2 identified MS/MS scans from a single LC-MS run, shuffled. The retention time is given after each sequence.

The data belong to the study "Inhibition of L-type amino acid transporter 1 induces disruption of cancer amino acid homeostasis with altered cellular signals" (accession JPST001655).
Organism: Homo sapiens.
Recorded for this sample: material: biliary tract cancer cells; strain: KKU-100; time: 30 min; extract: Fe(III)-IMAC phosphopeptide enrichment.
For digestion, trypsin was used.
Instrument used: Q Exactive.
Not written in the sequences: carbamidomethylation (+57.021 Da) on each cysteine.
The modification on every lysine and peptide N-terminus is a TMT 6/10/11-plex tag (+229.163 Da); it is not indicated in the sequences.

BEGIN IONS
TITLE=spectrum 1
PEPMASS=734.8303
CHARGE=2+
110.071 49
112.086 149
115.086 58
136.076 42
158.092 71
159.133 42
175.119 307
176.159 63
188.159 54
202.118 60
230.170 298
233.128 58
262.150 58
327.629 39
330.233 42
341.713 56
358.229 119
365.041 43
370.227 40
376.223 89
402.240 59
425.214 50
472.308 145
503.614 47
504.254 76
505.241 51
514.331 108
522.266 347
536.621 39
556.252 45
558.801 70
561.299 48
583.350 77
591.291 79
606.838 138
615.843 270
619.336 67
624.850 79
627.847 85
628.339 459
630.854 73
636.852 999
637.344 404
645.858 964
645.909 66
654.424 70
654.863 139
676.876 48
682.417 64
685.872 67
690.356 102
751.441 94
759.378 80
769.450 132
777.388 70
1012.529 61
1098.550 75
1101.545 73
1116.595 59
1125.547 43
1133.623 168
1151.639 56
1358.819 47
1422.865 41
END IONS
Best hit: QRS[+79.9663]VS[+79.9663]PYSR (prob. 99%)
Interpreted peaks: y1 at 175.119, y2 at 262.150, y3 at 425.214, y4 at 522.266, b1 at 358.229, b2 at 514.331, y1-NH3 at 158.092, y4-H2O at 504.254, y4-NH3 at 505.241, y5-H3PO4 at 591.291, y6-H3PO4 at 690.356, b3-H3PO4 at 583.350, b4-H3PO4 at 682.417, b4-H3PO4++ at 341.713, a1 at 330.233, imm(R-NH3) at 112.086, imm(Y) at 136.076, tag ion at 230.170
Eluted at 34.1 min

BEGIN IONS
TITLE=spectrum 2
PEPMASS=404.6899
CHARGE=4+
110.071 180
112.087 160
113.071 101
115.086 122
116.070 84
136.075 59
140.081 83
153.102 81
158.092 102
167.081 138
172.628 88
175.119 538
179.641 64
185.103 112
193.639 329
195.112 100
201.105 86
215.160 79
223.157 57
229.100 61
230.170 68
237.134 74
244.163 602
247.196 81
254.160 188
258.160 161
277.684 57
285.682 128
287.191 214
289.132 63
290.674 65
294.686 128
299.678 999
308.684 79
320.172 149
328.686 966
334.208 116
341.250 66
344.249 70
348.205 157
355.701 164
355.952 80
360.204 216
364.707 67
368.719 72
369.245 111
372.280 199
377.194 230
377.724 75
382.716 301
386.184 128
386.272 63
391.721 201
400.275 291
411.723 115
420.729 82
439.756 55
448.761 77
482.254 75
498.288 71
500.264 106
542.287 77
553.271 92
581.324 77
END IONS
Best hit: RET[+79.9663]PS[+79.9663]PRPMR (prob. 99%)
Interpreted peaks: y1 at 175.119, y5++ at 328.686, b1 at 386.272, b1++ at 193.639, b2++ at 258.160, y1-NH3 at 158.092, y2-NH3 at 289.132, y3-NH3 at 386.184, y4-NH3 at 542.287, y5-NH3++ at 320.172, y7-H3PO4++ at 411.723, b2-NH3 at 498.288, b3-H3PO4++ at 299.678, b4-H3PO4++ at 348.205, internal PRPM at 482.254, imm(R-NH3) at 112.087, tag ion at 230.170
Eluted at 32.3 min